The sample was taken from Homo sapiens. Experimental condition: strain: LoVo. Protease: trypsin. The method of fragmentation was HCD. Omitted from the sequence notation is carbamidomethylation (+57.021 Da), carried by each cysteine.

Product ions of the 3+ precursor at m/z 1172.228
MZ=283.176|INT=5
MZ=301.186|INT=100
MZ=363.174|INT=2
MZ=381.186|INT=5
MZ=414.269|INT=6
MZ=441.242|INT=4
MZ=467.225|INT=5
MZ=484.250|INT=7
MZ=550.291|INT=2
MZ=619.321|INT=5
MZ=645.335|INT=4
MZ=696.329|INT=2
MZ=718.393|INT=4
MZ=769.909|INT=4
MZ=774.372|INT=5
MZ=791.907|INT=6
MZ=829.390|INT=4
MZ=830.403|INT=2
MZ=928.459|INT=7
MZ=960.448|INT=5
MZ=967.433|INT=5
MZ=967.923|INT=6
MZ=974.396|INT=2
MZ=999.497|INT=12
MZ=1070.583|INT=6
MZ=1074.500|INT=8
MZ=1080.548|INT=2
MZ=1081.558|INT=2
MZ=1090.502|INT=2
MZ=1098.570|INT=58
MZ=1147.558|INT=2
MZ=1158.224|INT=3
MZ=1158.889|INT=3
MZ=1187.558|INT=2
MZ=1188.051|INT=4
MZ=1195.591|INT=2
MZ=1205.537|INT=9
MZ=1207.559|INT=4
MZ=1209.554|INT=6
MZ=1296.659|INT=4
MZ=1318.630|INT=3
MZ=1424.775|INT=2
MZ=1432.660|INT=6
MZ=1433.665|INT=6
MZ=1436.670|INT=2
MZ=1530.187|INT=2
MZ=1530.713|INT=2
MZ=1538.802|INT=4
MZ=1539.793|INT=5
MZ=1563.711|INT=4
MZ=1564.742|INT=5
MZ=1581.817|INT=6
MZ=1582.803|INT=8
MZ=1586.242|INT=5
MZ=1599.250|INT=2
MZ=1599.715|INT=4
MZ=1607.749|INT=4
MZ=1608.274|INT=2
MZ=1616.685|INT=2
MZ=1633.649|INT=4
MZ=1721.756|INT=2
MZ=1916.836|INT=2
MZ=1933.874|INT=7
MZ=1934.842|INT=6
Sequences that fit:
1. KDHPFGFVAVPTK[+43.0058]NPDGTMNLMNWECAIPGK, high
Matched intensity: 72%; Backbone bonds with an ion: 18 of 30; From protein: SUMO-conjugating enzyme UBC9 (UBE2I, P63279); Residues: 18-48; Measured neutral mass: 3513.662 Da; Order not shown by the fragments: K1-H3, P4-F7, P11-T12, K13-N14, P15-D16, G17-T18, C26-A27, P29-K31
Assigned peaks: [(283.176, "y3-H2O"), (301.186, "y3"), (363.174, "b3-H2O"), (381.186, "b3"), (414.269, "y4"), (484.250, "internal PTK[+43.0058]N"), (619.321, "internal PFGFVA"), (645.335, "y6"), (696.329, "internal PTK[+43.0058]NPD"), (774.372, "y7"), (829.390, "b7"), (928.459, "b8"), (960.448, "y8"), (967.433, "y17++"), (999.497, "b9"), (1074.500, "y9"), (1080.548, "b10-H2O"), (1081.558, "b10-NH3"), (1090.502, "b20-NH3++"), (1098.570, "b10"), (1205.537, "y10"), (1296.659, "b12"), (1318.630, "y11"), (1432.660, "y12"), (1433.665, "y12 13C"), (1436.670, "y26-H2O++"), (1563.711, "y13"), (1581.817, "b14"), (1599.250, "b28-NH3++"), (1607.749, "b28++"), (1721.756, "y15"), (1916.836, "y17-NH3"), (1933.874, "y17")]